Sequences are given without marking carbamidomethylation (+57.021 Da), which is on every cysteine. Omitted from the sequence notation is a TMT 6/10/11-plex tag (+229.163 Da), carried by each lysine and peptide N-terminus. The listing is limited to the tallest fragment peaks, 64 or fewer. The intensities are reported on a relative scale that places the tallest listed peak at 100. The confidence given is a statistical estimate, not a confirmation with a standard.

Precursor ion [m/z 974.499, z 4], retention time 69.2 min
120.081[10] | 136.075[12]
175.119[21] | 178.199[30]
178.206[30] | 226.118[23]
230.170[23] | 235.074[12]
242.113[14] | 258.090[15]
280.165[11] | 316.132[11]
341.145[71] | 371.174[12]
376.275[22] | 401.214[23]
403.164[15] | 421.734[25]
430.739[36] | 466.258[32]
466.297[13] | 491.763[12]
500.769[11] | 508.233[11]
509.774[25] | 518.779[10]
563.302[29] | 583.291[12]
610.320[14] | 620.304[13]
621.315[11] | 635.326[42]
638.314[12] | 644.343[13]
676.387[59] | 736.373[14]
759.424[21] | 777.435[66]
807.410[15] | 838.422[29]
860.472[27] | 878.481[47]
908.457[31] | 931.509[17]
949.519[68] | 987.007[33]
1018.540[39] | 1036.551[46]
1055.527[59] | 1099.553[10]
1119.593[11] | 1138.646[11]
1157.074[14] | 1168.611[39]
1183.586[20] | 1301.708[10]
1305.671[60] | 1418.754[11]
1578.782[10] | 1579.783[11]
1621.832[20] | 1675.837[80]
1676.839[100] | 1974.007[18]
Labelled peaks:
120.081	immonium F
175.119	y1
226.118	int(PQ)
230.170	cleaved tag
235.074	int(SM[Oxidation])
258.090	int(PC)
341.145	int(PQD)
371.174	int(LPC)
401.214	y3
508.233	int(PCIH)
563.302	b3
621.315	int(PCIHL)
635.326	y5
638.314	int(PQDPSL)
676.387	b4
736.373	y6
759.424	b5-H2O
777.435	b5
807.410	y7
838.422	y14²⁺
860.472	b6-H2O
878.481	b6
908.457	y8
931.509	b7-H2O
949.519	b7
987.007	y17²⁺
1018.540	b8-H2O
1036.551	b8
1055.527	y9
1099.553	y19-H2O²⁺
1119.593	b9-CH4SO
1157.074	y20²⁺
1168.611	y10
1183.586	b9
1305.671	y11
1418.754	y12
1578.782	y13
1579.783	y13 13C
1621.832	b28-NH3²⁺
1675.837	y14
1676.839	y14 13C
Suggested sequence: GEFLTTASM[Oxidation]VSVLPQDPSLPCIHLFTATPHPER selected as M+1, probability 0.99
Calculated mass: 3892.9695 Da
Share of listed intensity explained: 76%
Protein's organism: Mus musculus
Observed mass: 3893.967 Da (M+1 peak)
Order not fixed by the main ion series: G1-F3, V10-L13, P14-D16, P17-L19, P29-H30, P31-E32

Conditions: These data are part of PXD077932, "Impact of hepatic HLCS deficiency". Organism: Mus musculus. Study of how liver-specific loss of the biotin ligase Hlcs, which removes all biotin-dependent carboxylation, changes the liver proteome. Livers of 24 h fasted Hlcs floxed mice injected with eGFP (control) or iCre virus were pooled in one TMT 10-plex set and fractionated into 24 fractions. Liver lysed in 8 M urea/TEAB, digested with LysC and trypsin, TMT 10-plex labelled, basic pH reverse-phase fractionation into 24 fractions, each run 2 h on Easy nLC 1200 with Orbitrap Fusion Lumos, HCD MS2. Sample details: run type: fraction series; material: liver; genotype: Hlcs floxed; time: 24 h fasted; tmt mix: eGFP-injected control and iCre-injected Hlcs liver knockout; fraction: 11. Proteolysis: trypsin. The peptide ions were fragmented by HCD; the mass spectrometer was Orbitrap Fusion Lumos.